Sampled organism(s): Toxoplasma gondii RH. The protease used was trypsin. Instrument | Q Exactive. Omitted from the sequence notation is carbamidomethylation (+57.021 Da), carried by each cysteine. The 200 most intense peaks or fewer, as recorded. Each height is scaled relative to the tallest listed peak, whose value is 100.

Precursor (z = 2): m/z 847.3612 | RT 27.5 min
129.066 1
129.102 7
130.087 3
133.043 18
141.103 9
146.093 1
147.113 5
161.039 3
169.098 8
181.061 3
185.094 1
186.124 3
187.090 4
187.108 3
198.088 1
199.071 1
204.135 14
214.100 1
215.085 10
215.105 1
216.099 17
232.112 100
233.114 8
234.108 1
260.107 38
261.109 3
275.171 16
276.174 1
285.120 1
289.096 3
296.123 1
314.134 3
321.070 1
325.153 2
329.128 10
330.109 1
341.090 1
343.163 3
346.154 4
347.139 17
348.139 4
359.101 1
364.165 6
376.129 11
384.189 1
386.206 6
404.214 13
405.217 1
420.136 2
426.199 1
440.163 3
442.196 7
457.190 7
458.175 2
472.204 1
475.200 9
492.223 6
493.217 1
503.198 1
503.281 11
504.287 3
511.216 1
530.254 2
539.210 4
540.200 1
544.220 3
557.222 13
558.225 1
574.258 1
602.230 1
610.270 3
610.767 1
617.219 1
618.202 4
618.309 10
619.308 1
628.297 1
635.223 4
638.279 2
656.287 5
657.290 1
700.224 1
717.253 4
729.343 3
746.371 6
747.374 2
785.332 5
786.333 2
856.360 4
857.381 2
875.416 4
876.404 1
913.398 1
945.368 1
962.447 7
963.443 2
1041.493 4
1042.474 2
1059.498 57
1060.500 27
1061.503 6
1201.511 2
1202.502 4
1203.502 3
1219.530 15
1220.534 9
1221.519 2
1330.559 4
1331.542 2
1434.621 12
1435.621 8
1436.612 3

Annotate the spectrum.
{"232.112": "a2", "1059.498": "y10", "260.107": "b2", "1060.500": "y10 13C", "133.043": "a1", "347.139": "b3", "216.099": "internal-SQ", "275.171": "y3", "1219.530": "y11", "204.135": "y2", "557.222": "internal-PSEQD", "404.214": "y4", "1434.621": "y13", "376.129": "internal-SQC", "503.281": "y5", "329.128": "b3-H2O", "618.309": "y6", "1220.534": "y11 13C", "475.200": "b4", "233.114": "a2 13C", "1435.621": "y13 13C", "442.196": "internal-PSEQ", "962.447": "y9", "129.102": "y1-H2O", "457.190": "b4-H2O", "746.371": "y7", "1061.503": "y10 13C2", "386.206": "y4-H2O", "656.287": "internal-PSEQDV", "147.113": "y1", "348.139": "b3 13C", "1202.502": "y11-NH3", "875.416": "y8", "1041.493": "y10-H2O", "635.223": "b5", "1330.559": "y12-NH3", "618.202": "b5-NH3", "261.109": "b2 13C", "610.270": "y11^2", "1436.612": "y13 13C2", "289.096": "internal-QC", "130.087": "y1-NH3", "186.124": "y2-H2O", "343.163": "internal-QDV", "729.343": "y7-NH3", "314.134": "internal-PSE", "187.108": "y2-NH3", "1203.502": "y11-NH3 13C", "504.287": "y5 13C", "458.175": "b4-NH3", "1042.474": "y10-NH3", "530.254": "y10^2", "747.374": "y7 13C", "963.443": "y9 13C", "1201.511": "y11-H2O", "198.088": "internal-SQ-H2O", "619.308": "y6 13C", "296.123": "internal-PSE-H2O", "558.225": "internal-PSEQD 13C", "657.290": "internal-PSEQDV 13C", "185.094": "internal-PS", "129.066": "internal-AG", "276.174": "y3 13C", "405.217": "y4 13C", "610.767": "y11^2 13C", "617.219": "b5-H2O", "472.204": "internal-EQDV"}

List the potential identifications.
CVSQCPSEQDVEAGK - high, 99%

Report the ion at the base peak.
The peak at m/z 232.112 is the ion a2, which here means the first 2 residues (CV), charge 1+, minus CO.

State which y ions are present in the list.
y1, y2, y3, y4, y5, y6, y7, y8, y9, y10, y11 and y13.

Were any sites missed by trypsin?
No missed sites.